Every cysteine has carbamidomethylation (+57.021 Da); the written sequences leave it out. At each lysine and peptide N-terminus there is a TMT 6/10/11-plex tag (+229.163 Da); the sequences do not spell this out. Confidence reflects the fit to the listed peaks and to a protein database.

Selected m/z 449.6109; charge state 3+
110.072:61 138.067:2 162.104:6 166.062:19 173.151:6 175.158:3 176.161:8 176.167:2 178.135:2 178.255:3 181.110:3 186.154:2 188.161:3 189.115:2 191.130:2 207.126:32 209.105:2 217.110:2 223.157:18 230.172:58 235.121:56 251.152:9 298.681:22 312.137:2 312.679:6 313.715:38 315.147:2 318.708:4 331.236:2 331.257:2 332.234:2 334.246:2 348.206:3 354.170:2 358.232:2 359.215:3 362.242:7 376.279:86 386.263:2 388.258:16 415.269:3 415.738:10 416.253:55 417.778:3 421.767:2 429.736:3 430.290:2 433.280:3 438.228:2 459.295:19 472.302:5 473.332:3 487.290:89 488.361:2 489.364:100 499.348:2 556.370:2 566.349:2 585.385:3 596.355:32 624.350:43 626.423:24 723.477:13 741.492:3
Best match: WAHPHIK (confident, 99%)
Formula: C59[13C]8H101N15[15N]2O12 | Monoisotopic mass: 1345.8025 Da | Bond coverage: 6 of 6 | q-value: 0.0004 | Organism: Desulfitobacterium hafniense
Fragment ions:
110.072 61 imm H
138.067 2 ?
162.104 6 ?
166.062 19 ?
173.151 6 ?
175.158 3 ?
176.161 8 ?
176.167 2 ?
178.135 2 ?
178.255 3 ?
181.110 3 internal AH-CO
186.154 2 ?
188.161 3 ?
189.115 2 ?
191.130 2 ?
207.126 32 internal HP-CO
209.105 2 internal AH
217.110 2 ?
223.157 18 internal HI-CO
230.172 58 intact tag
235.121 56 internal HP
251.152 9 internal HI
298.681 22 ?
312.137 2 ?
312.679 6 b3²⁺
313.715 38 y3²⁺
315.147 2 ?
318.708 4 ?
331.236 2 ?
331.257 2 ?
332.234 2 ?
334.246 2 ?
348.206 3 internal PHI
354.170 2 ?
358.232 2 ?
359.215 3 ?
362.242 7 y4²⁺
376.279 86 y1
386.263 2 ?
388.258 16 a1
415.269 3 ?
415.738 10 ?
416.253 55 b1
417.778 3 ?
421.767 2 ?
429.736 3 b5²⁺
430.290 2 ?
433.280 3 ?
438.228 2 ?
459.295 19 a2
472.302 5 ?
473.332 3 ?
487.290 89 b2
488.361 2 ?
489.364 100 y2
499.348 2 ?
556.370 2 ?
566.349 2 ?
585.385 3 ?
596.355 32 a3
624.350 43 b3
626.423 24 y3
723.477 13 y4
741.492 3 ?

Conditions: The biological source of the sample is Desulfitobacterium hafniense DCB-2. Sample details: strain: DCB-2; material: cells; extract: OFF-Gel peptide fraction; fraction: 12. enzyme=trypsin. Instrument: Orbitrap Fusion Lumos (fragmentation by HCD).